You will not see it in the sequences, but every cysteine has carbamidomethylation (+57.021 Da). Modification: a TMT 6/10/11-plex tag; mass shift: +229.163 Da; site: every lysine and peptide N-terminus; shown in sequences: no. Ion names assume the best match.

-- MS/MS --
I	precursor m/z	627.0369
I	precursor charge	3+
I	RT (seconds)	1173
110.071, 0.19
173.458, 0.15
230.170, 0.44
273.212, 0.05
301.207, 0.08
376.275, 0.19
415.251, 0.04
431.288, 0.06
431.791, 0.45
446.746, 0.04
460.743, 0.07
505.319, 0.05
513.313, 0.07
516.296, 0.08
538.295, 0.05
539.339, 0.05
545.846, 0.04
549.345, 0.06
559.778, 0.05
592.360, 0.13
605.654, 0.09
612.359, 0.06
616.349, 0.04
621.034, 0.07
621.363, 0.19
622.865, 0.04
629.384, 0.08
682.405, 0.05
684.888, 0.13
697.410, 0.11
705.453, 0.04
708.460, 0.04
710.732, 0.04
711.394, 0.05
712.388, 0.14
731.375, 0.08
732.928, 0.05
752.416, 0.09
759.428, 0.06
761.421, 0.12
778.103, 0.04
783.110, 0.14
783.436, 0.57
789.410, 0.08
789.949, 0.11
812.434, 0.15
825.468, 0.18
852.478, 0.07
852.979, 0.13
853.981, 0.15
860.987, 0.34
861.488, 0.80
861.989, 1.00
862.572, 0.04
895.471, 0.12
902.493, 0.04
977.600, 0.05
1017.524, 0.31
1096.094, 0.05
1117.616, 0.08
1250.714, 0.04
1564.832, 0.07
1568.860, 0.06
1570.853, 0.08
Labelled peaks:
mz,ion
376.275,y1 +K
505.319,y2 +E
862.572,y3 +K
431.791,y3++
977.600,y4 +D
545.846,y5++ +I
1250.714,y6 +C
682.405,y7++ +L
732.928,y8++ +T
789.949,y9++ +N
301.207,b1 +A
415.251,b2 +N
516.296,b3 +T
629.384,b4 +L
789.410,b5 +C
902.493,b6 +I
1017.524,b7 +D
752.416,b9++ +KE
612.359,b4-NH3
273.212,a1
761.421,a5
621.034,precursor-H2O+++
621.363,precursor-NH3+++
230.170,intact tag
Suggested sequence: ANTLCIDKEK
Probability correct: 99%
Molecular formula: C73[13C]12H146N17[15N]3O24S
Mass error: +1.9 ppm
Share of listed intensity explained: 32%
Source protein: Tektin-5 (TEKT5, Q96M29)
Location: 458-467
Measured neutral mass: 1878.089 Da
Order taken from the database: none

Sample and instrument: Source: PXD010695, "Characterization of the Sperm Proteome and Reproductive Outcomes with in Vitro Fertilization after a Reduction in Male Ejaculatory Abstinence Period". Sample source (organism): Homo sapiens. Sample conditions: material: sperm from semen; clinical group: normal. Peptides were generated by digestion with trypsin. Acquisition details: instrument Orbitrap Fusion, fragmentation HCD.